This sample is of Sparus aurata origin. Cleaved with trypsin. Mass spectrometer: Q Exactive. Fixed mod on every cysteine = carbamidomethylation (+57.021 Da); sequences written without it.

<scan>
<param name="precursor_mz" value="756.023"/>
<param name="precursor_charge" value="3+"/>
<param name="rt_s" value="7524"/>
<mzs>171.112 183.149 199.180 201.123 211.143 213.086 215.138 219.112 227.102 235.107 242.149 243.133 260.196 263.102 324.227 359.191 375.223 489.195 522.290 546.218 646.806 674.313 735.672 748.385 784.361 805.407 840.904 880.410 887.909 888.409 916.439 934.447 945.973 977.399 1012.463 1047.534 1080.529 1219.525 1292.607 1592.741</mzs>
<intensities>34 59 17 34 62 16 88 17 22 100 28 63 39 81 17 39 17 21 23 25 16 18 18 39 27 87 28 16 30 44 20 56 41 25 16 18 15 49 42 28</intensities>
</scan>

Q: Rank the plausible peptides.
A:
- IEGDMKGPEFDIEGPEFDIK	0.99

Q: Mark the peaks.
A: a2 at 215.138 | internal PE at 227.102 | internal FD-CO at 235.107 | b2 at 243.133 | y2 at 260.196 | internal FD at 263.102 | y3 at 375.223 | internal PEFD at 489.195 | y4 at 522.290 | b5 at 546.218 | y11-NH3++ at 646.806 | b6 at 674.313 | y6 at 748.385 | y7 at 805.407 | y8-H2O at 916.439 | y8 at 934.447 | y18++ at 1012.463 | y9 at 1047.534 | b11 at 1219.525 | y11-NH3 at 1292.607 | y14 at 1592.741

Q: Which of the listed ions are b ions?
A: b2, b5, b6 and b11.

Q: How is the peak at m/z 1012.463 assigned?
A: The ion y18++ gives the peak at m/z 1012.463; it corresponds to the last 18 residues (GDMKGPEFDIEGPEFDIK), charge 2+.

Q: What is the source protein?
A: AHNAK nucleoprotein (AHNAK, A0A671VWS5), residues 3829 to 3848.

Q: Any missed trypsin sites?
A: After K6; 1 in total.